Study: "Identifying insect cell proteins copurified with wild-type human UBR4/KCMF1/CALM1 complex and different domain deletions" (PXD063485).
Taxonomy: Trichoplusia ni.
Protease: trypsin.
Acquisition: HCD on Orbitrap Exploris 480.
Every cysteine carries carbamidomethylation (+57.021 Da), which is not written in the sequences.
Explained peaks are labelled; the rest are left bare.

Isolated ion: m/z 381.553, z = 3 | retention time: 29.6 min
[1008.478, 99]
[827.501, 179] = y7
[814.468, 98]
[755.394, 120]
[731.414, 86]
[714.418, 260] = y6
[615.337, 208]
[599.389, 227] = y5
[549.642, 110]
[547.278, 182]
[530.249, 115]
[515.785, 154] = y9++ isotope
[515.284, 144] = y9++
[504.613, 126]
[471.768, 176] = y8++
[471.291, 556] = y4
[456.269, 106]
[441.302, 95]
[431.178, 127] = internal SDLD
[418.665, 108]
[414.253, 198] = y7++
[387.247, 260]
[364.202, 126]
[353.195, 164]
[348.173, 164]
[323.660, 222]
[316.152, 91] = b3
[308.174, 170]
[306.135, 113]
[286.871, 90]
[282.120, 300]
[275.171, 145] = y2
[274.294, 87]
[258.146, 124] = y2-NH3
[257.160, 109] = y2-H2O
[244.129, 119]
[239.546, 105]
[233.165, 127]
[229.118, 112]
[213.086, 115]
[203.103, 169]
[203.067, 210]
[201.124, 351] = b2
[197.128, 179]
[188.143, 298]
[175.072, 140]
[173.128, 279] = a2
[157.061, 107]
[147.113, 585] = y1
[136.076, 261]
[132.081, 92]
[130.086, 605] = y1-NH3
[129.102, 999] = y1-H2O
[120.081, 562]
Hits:
1. LSDLDKPVQK - 0.99
Modifications: none | Molecular formula: C50H87N13O17 | Share of listed intensity explained: 48% | Backbone bonds with an ion: 8 of 9 | Taxon: Trichoplusia ni | Precursor neutral mass: 1141.637 Da | Stretches of unproven order: P7-V8